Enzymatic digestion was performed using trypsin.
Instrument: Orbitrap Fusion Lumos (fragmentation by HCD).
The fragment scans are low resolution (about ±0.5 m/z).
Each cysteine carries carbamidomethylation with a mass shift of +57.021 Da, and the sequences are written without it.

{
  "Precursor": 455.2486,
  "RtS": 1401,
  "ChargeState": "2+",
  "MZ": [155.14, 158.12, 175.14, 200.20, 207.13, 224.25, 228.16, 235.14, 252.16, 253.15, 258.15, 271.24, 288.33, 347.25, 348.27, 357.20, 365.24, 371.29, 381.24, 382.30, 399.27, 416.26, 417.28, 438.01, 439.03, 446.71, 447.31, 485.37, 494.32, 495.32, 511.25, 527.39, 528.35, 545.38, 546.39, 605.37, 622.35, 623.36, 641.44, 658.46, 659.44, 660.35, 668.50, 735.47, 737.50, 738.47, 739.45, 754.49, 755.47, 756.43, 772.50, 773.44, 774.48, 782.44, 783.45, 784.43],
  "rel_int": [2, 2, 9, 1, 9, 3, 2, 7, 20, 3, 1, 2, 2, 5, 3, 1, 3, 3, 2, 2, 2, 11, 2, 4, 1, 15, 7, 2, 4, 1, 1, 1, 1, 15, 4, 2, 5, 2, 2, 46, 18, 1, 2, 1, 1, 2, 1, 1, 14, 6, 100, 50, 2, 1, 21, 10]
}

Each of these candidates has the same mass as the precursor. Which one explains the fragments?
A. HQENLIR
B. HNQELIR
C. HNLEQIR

Candidate C, HNLEQIR. Totals of matched b and y ions: 6 for A, 7 for B and 11 for C.

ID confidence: confident
What each peak is:
y1-NH3	158.12
y1	175.14
a2	224.25
b2-NH3	235.14
b2	252.16
y2-NH3	271.24
y2	288.33
b3-H2O	347.25
b3	365.24
y3-NH3	399.27
y3	416.26
y3 iso1	417.28
b4	494.32
b4 iso1	495.32
y4	545.38
y4 iso1	546.39
b5	622.35
b5 iso1	623.36
y5	658.46
y5 iso1	659.44
b6	735.47
y6-NH3	755.47
y6-NH3 iso1	756.43
y6	772.50
y6 iso1	773.44